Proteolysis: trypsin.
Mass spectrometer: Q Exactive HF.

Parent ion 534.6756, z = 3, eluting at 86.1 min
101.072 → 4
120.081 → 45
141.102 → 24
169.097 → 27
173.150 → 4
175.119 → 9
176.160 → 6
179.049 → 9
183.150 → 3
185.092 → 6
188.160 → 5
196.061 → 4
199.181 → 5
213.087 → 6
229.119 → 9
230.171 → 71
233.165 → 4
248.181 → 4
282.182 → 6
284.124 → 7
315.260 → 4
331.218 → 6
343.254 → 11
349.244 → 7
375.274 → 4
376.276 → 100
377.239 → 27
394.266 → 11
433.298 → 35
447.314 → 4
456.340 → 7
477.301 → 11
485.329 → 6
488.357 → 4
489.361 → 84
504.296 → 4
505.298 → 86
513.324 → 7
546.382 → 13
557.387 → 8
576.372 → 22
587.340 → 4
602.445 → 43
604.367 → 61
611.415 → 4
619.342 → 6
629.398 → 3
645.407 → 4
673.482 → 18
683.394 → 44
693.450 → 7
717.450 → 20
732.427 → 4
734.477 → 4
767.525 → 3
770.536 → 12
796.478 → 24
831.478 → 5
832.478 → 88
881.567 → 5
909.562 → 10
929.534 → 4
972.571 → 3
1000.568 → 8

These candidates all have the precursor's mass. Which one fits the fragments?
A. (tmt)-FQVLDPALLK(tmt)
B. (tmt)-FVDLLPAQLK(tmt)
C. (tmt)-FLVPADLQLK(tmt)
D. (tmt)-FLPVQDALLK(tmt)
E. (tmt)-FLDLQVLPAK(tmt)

Which one? A, (tmt)-FQVLDPALLK(tmt). Matched b and y ions: 12 for A, 3 for B, 3 for C, 7 for D and 3 for E.

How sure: confident
Peak identities: immonium Q (101.072); immonium F (120.081); PA-CO internal (141.102); PA internal (169.097); DP-CO internal (185.092); DP internal (213.087); LD internal (229.119); whole tag (230.171); PAL internal (282.182); DPA internal (284.124); a1 (349.244); y1 (376.276); b1 (377.239); a2 (477.301); y2 (489.361); b2 (505.298); a3 (576.372); b3-NH3 (587.340); y3 (602.445); b3 (604.367); y4 (673.482); b4 (717.450); y5 (770.536); b5 (832.478); b6 (929.534); a7 (972.571); b7 (1000.568)